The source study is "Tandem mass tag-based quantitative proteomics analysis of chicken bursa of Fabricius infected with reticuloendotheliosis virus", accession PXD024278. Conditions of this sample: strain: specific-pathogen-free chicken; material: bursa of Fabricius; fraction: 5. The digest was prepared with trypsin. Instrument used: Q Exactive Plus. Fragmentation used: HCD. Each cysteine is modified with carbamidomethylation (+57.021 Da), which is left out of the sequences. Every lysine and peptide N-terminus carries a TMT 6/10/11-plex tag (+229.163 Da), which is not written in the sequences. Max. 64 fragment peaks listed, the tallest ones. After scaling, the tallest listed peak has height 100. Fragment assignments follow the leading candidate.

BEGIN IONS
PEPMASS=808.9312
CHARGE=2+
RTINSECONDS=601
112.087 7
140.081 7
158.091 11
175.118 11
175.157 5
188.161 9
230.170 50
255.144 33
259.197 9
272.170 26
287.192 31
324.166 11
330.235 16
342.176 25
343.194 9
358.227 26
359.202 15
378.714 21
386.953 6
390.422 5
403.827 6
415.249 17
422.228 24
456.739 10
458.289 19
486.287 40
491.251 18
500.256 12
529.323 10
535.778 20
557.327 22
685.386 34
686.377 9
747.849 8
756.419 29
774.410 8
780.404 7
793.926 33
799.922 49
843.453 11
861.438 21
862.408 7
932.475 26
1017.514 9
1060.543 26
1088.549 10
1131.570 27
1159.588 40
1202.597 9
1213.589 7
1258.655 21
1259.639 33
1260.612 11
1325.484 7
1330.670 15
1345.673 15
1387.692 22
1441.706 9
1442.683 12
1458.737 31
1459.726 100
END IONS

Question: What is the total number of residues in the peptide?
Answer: 16 residues.

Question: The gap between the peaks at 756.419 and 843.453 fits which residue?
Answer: The residue matching the gap of 87.034 is serine (S), residue mass 87.032.

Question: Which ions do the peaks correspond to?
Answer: {"imm. R-NH3": 112.087, "y1-NH3": 158.091, "y1": 175.118, "tag ion": 230.170, "y2-NH3": 255.144, "a1": 259.197, "y2": 272.170, "b1": 287.192, "a2": 330.235, "y3-NH3": 342.176, "b2": 358.227, "y3": 359.202, "b3": 415.249, "a4": 458.289, "b4": 486.287, "b5": 557.327, "b6": 685.386, "b7": 756.419, "y8": 774.410, "prec-H2O++": 799.922, "b8": 843.453, "y9": 861.438, "y10": 932.475, "b10": 1017.514, "y11": 1060.543, "b11": 1088.549, "y12": 1131.570, "b12": 1159.588, "y13": 1202.597, "b13": 1258.655, "y14": 1259.639, "y15": 1330.670, "b14": 1345.673}

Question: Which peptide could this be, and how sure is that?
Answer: GAGAAQASSSAAVSPR
ID confidence: secure, 99%
Other candidates: none found

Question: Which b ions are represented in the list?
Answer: b1, b2, b3, b4, b5, b6, b7, b8, b10, b11, b12, b13 and b14.

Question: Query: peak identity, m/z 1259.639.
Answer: The peak at m/z 1259.639 comes from y14, that is, the last 14 residues (GAAQASSSAAVSPR), charge 1+.

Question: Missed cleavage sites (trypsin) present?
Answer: No site was missed.

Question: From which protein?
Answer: Bromodomain PHD finger transcription factor (BPTF, A0A8V1AC76), residues 64 to 79.